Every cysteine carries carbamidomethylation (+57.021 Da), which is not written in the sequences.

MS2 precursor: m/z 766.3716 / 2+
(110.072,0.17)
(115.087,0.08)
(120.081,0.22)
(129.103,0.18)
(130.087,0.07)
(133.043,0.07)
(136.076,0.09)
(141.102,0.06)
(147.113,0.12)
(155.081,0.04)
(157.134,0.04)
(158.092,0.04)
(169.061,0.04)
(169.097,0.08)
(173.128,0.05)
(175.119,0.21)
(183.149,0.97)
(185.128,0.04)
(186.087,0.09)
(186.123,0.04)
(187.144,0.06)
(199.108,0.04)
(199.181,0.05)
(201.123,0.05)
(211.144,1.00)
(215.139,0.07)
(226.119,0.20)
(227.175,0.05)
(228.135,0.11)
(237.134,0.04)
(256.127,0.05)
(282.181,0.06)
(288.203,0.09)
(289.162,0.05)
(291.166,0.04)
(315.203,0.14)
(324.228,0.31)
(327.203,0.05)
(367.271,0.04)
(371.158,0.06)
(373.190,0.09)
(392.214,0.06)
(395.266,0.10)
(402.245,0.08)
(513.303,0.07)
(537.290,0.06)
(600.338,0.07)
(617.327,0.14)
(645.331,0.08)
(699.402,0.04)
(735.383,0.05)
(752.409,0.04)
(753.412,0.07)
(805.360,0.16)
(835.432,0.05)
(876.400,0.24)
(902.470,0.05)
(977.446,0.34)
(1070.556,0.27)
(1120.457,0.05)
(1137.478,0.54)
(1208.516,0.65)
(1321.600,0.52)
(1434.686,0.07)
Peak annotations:
175.119  y1
289.162  y2
402.245  y3
645.331  y5
805.360  y6
876.400  y7
977.446  y8
1137.478  y9
1208.516  y10
1321.600  y11
1434.686  y12
211.144  b2
324.228  b3
395.266  b4
158.092  y1-NH3
1120.457  y9-NH3
537.290  b5-H2O
183.149  a2
367.271  a4
157.134  internal-LA-CO
185.128  internal-LA
199.181  internal-LL-CO
227.175  internal-LL
228.135  internal-LN
133.043  Imm-C(cam)
Candidates, best first:
* PLLACTACNELNR, firm, 99%
PTMs: only the fixed ones
Precursor error: +0.2 ppm
Share of listed intensity explained: 64%
Neutral mass: 1530.729 Da

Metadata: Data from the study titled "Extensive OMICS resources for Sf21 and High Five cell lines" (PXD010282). Species in the dataset: Spodoptera frugiperda and Trichoplusia ni. Conditions of this sample: strain: Sf21; material: cells; extract: tryptic peptides, high pH reversed-phase prefractionated; method: MaxQuant Andromeda peak list, HCD FTMS. The digest was prepared with trypsin. The software merged each recognised isotope cluster into one peak at charge 1.